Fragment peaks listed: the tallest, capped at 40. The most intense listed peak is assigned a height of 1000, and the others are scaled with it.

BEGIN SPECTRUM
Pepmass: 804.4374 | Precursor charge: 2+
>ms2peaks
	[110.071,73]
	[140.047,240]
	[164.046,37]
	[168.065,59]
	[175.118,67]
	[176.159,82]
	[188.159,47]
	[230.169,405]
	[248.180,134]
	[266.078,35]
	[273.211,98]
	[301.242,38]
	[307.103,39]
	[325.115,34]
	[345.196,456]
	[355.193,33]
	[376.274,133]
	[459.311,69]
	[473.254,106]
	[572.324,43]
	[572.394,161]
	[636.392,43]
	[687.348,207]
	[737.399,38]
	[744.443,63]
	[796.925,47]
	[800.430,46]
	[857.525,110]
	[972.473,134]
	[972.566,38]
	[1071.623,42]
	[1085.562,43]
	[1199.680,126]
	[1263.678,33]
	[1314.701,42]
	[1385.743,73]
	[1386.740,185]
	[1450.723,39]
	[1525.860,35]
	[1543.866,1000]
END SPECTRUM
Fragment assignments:
376.274  y1
636.392  y3
1263.678  y9
345.196  b1
473.254  b2
572.324  b3
687.348  b4
800.430  b5
972.473  b7
1085.562  b8
459.311  y2-CH4SO
572.394  y3-CH4SO
744.443  y5-CH4SO
857.525  y6-CH4SO
1071.623  y8-CH4SO
1199.680  y9-CH4SO
230.169  intact tag
First choice: (tmt)-N(deam)QVDLGDLM(ox)K(tmt) (confident, 99%)
Calculated monoisotopic mass: 1606.8642 Da | Intensity explained: 47% | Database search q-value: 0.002 | Source protein: Laminin subunit beta-1 (NEMVEDRAFT_v1g187372, A7S9X8) | Protein positions: 1353-1362 | Order not fixed by the main ion series: G6-D7

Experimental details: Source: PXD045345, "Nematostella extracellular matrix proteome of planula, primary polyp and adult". Sample: Nematostella vectensis. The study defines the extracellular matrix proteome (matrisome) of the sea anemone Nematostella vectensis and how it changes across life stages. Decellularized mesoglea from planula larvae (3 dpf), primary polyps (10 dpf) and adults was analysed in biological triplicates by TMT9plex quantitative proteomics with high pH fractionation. The sample: material: decellularized mesoglea (extracellular matrix). Digestion enzyme: trypsin. The experiment used Q Exactive as its mass spectrometer.